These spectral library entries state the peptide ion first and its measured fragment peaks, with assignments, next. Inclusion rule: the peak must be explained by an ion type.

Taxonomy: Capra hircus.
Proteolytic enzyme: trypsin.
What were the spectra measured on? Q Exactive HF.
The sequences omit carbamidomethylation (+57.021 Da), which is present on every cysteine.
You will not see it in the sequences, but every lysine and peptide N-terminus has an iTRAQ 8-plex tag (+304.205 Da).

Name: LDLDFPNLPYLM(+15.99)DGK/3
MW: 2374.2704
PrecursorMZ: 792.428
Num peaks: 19
136.08 10 imm Y
212.10 39 internal PN
233.13 28 internal LM(+15.99)-CO
261.12 28 internal LM(+15.99)
305.21 12 cleaved tag
418.29 24 b(1)+
451.31 10 y(1)+
508.34 36 y(2)+
533.32 44 b(2)+
572.30 8 y(7)++
623.36 21 y(3)+
646.40 9 b(3)+
706.40 19 y(4)-CH4SO+
761.43 100 b(4)+
770.40 8 y(4)+
819.49 12 y(5)-CH4SO+
908.50 54 b(5)+
1079.60 13 y(7)-CH4SO+
1119.59 27 b(7)+
How sure: 0.99

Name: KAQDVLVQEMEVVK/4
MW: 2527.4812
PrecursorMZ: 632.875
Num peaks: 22
101.07 12 imm Q
102.06 20 imm E
104.05 23 imm M
228.13 6 internal VQ
305.21 9 cleaved tag
369.26 4 b(1)++
451.31 60 y(1)+
468.80 6 b(3)++
526.32 100 b(4)++
550.38 37 y(2)+
567.34 5 b(5)-NH3++
575.85 87 b(5)++
649.46 12 y(3)+
681.93 34 b(7)++
737.51 5 b(1)+
745.96 19 b(8)++
801.97 4 b(9)-NH3++
810.48 20 b(9)++
909.52 4 y(5)+
1051.63 5 b(4)+
1150.68 6 b(5)+
1362.84 4 b(7)+
How sure: 0.99

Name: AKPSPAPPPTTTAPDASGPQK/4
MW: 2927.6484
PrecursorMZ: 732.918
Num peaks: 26
101.07 6 imm Q
127.09 12 internal GP-CO
155.08 7 internal GP
185.09 13 internal PS
213.09 31 internal PD
226.12 9 internal PQ
305.21 10 cleaved tag
338.72 18 y(3)++
376.25 10 b(1)+
393.21 6 internal PPPT
404.78 22 b(2)++
451.31 30 y(1)+
487.81 6 b(4)-H2O++
496.82 20 b(4)++
536.33 5 b(5)-H2O++
562.35 8 y(2)-NH3+
579.37 8 y(2)+
580.86 100 b(6)++
629.39 13 b(7)++
676.43 18 y(3)+
767.95 7 b(10)-H2O++
808.54 14 b(2)+
820.48 10 y(5)+
891.51 6 y(6)+
1103.59 14 y(8)+
1160.71 30 b(6)+
How sure: 0.99

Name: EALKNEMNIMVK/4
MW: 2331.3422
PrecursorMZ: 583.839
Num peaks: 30
102.05 19 imm E
104.05 55 imm M
200.14 8 internal NI-CO
216.10 5 internal NE-CO
226.08 8 internal NE-H2O
228.13 3 internal NI
244.09 14 internal NE
246.09 4 internal MN
305.21 30 cleaved tag
406.25 4 a(1)+
434.25 46 b(1)+
451.31 100 y(1)+
477.29 4 a(2)+
487.28 4 b(2)-H2O+
505.29 53 b(2)+
516.83 4 b(4)-H2O++
525.84 65 b(4)++
547.35 7 internal KN
550.38 58 y(2)+
590.37 6 a(3)+
600.36 3 b(3)-H2O+
618.37 20 b(3)+
647.38 61 b(6)++
676.39 5 internal KNE
681.42 29 y(3)+
712.90 17 b(7)++
760.91 5 b(8)-H2O++
761.41 7 b(8)-NH3++
769.92 72 b(8)++
826.47 4 b(9)++
How sure: 0.99